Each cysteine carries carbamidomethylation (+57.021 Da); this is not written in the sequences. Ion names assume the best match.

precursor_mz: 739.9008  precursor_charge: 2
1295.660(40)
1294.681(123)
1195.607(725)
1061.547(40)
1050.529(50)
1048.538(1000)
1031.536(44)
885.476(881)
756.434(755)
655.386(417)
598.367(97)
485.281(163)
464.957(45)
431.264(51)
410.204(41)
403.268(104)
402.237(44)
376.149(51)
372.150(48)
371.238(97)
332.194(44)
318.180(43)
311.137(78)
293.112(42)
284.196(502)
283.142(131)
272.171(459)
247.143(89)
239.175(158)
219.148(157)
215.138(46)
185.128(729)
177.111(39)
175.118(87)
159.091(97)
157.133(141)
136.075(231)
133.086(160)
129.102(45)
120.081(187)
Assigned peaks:
1048.538 → y9
885.476 → y8
756.434 → y7
185.128 → b2
1195.607 → y10
284.196 → b3
272.171 → y2
655.386 → y6
136.075 → imm(Y)
120.081 → imm(F)
485.281 → y4
219.148 → int. VF-CO
157.133 → a2
283.142 → int. FY-CO
1294.681 → y11
403.268 → a4
598.367 → y5
371.238 → y3
247.143 → int. VF
175.118 → y1
311.137 → int. FY
431.264 → b4
318.180 → int. AVF
293.112 → int. YE
410.204 → int. VFY
Peptide call: LAVFYETGLNVPR
Confidence: 99%
Lower-ranked matches: none found
Formula: C69H107N17O19 | Protein match: Protein sel-1 homolog 3 (SEL1L3, Q68CR1) | Protein positions: 576-588 | Observed mass: 1477.787 Da | Stretches of unproven order: L1-A2

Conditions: Sample organism: Homo sapiens. The experiment used HCD for fragmentation.